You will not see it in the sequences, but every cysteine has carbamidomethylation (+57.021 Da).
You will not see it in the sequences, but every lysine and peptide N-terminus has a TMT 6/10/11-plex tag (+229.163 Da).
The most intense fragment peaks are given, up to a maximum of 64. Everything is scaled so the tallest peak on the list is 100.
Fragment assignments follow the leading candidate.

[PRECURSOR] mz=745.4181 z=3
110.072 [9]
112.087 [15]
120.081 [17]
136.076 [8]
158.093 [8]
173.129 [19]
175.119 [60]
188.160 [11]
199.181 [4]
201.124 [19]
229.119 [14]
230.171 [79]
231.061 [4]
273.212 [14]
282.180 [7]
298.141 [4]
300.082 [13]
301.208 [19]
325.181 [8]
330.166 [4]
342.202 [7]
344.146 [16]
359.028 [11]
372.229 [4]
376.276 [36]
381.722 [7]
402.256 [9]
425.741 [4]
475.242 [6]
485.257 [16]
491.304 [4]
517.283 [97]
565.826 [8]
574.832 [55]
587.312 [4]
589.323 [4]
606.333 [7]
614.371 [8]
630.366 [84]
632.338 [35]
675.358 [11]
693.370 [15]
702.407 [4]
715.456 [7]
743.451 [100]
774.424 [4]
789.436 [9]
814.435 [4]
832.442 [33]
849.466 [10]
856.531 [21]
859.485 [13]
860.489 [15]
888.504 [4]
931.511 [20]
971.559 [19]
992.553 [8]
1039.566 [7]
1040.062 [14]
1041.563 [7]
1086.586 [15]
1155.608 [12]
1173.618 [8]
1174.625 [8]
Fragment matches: 112.09 is imm. R-NH3 | 120.08 is imm. F | 158.09 is y1-NH3 | 173.13 is internal-SL-CO | 175.12 is y1 | 201.12 is internal-SL | 229.12 is internal-DL | 230.17 is tag ion | 231.06 is internal-DD | 273.21 is a1 | 301.21 is b1 | 325.18 is y5(2+) | 330.17 is internal-TDL | 342.20 is internal-DLL | 344.15 is internal-LDD | 381.72 is y6(2+) | 402.26 is b2 | 475.24 is internal-FGNR | 485.26 is y4-NH3 | 517.28 is b3 | 565.83 is y10-H2O(2+) | 574.83 is y10(2+) | 630.37 is b4 | 715.46 is a5 | 743.45 is b5 | 832.44 is y7-NH3 | 849.47 is y7 | 856.53 is b6 | 859.49 is y15(2+) | 931.51 is y8-NH3 | 971.56 is b7 | 1086.59 is b8 | 1155.61 is b9-H2O | 1173.62 is b9 | 1174.63 is b9+i
Candidates, best first:
1. ATDLLLDDSLVSLFGNRR (confidence 0.99)
Elemental formula: C95[13C]4H165N26[15N]O31
Theoretical neutral mass: 2233.2269 Da
Precursor mass error: +2.5 ppm
Share of listed intensity explained: 75%
Bond coverage: 13 of 17

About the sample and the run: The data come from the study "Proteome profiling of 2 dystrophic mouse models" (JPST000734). Source organism: Mus musculus. Sample details: strain: C57BL/6 background; material: tibialis anterior muscle; health: mixed: healthy and Duchenne muscular dystrophy models; time: 16 weeks of age; multiplexed genotypes: wild type, mdx, mdx52 (3 mice each); fraction: IEF fraction 61. Proteolytic enzyme: trypsin. The instrument in this experiment was Q Exactive; ions were fragmented by HCD.